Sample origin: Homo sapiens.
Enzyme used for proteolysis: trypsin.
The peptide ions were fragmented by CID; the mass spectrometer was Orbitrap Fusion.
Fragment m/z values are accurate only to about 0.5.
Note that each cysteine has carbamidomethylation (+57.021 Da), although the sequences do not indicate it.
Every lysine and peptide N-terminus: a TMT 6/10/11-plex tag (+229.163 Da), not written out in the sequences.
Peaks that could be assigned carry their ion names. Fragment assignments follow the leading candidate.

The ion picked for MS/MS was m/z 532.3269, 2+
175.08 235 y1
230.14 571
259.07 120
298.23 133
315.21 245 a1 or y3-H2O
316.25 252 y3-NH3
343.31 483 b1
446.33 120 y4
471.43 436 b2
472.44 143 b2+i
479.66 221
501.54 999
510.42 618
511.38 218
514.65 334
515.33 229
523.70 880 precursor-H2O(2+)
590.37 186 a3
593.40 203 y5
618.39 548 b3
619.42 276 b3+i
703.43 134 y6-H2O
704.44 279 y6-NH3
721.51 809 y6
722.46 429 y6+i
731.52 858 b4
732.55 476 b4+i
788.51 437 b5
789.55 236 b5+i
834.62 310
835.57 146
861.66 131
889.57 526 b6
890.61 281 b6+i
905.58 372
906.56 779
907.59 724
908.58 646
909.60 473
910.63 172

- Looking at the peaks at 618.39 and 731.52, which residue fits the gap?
  That is a gap of 113.13, so it matches leucine or isoleucine (L/I) (residue mass 113.08).

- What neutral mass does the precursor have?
  Subtract 1.00728 from the m/z and multiply the result by 2: 1062.639 Da.

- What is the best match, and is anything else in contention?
  IQFLGTR
Probability correct: 95%
Alternatives: LQFLGTR, probability 5%
These differ only by I and L, which have the same mass.